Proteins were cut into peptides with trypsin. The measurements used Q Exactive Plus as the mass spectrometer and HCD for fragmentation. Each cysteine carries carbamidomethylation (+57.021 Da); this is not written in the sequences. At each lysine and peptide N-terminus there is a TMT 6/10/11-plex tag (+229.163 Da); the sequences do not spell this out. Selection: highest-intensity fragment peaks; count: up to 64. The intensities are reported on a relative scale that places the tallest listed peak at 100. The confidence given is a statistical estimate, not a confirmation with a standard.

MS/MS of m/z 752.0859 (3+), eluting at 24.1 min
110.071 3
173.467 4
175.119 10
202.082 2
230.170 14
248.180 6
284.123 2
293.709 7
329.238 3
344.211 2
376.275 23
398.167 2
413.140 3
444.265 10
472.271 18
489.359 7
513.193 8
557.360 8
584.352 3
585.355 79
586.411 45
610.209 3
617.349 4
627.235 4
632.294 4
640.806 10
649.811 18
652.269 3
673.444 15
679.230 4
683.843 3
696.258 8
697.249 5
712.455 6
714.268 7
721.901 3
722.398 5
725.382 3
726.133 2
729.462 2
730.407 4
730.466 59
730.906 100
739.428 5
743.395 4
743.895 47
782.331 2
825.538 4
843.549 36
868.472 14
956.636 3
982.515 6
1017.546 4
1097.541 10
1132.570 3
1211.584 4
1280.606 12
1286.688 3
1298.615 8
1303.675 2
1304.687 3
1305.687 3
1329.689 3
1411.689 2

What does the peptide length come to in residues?
A total of 17 residues.

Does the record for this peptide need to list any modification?
No.

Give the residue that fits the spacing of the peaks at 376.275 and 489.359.
Gap: 113.084 | Match: leucine or isoleucine (L/I) | Residue mass: 113.084

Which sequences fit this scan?
NQLPGENDNSIIGSPLK
Match confidence: 99%

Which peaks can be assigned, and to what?
202.082 → int NS
230.170 → cleaved tag
284.123 → int PGE
293.709 → y3^2
344.211 → b1
376.275 → y1
398.167 → int PGEN
472.271 → b2
489.359 → y2
513.193 → int PGEND
557.360 → a3
585.355 → b3
586.411 → y3
627.235 → int PGENDN
673.444 → y4
712.455 → y5-H2O
722.398 → b5-NH3
730.466 → y5
739.428 → b5
825.538 → y6-H2O
843.549 → y6
868.472 → b6
956.636 → y7
982.515 → b7
1097.541 → b8
1211.584 → b9
1280.606 → b10-H2O
1298.615 → b10
1411.689 → b11

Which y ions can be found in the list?
y1, y2, y3, y4, y5, y6 and y7.

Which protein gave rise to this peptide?
DUF7918 domain-containing protein (CTHT_0042800, G0SAM4, Chaetomium thermophilum), residues 515 to 531.

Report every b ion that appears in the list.
b1, b2, b3, b5, b6, b7, b8, b9, b10 and b11.